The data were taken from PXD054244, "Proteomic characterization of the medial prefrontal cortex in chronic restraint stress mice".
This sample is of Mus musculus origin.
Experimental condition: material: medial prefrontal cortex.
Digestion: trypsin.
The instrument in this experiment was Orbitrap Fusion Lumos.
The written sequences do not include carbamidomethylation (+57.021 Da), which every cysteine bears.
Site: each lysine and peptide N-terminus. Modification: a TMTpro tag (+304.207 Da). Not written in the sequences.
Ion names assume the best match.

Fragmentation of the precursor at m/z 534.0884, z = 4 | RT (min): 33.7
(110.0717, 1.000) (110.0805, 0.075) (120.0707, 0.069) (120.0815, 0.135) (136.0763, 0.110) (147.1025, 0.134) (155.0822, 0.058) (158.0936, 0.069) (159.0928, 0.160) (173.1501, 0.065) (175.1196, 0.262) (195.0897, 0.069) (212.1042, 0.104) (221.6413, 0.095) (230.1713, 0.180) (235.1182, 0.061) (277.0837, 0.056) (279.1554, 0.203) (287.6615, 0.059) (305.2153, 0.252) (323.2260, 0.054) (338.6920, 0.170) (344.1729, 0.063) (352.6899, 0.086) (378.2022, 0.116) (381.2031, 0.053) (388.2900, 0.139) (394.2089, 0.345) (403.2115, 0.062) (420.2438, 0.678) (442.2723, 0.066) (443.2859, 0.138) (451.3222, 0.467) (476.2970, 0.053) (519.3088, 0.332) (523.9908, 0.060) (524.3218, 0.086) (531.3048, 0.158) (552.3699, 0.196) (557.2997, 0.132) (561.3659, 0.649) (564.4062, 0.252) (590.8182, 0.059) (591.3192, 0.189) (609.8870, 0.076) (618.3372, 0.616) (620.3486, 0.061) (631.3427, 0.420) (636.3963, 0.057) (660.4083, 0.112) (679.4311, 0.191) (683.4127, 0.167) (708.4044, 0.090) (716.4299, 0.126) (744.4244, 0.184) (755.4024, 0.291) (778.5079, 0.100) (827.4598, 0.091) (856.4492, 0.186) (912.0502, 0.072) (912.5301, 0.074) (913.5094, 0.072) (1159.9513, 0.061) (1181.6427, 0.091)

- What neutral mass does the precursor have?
  The neutral mass is 2132.324 Da, from (m/z − 1.00728) × 4.

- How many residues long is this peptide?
  Residue count: 11.

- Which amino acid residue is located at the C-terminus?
  Lysine (K)

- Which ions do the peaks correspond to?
    451.3222 y1
  564.4062 y2
  679.4311 y3
  778.5079 y4
  519.3088 b2
  561.3659 b5^2
  609.8870 b6^2
  110.0717 imm H
  305.2153 tag ion

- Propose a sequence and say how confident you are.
  VDLKGPHVDLK
Match probability: 95%
Alternatives: none found

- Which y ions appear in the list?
  y1, y2, y3 and y4.

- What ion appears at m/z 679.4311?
  The peak at m/z 679.4311 belongs to y3, i.e. the last 3 residues (DLK), charge 1+.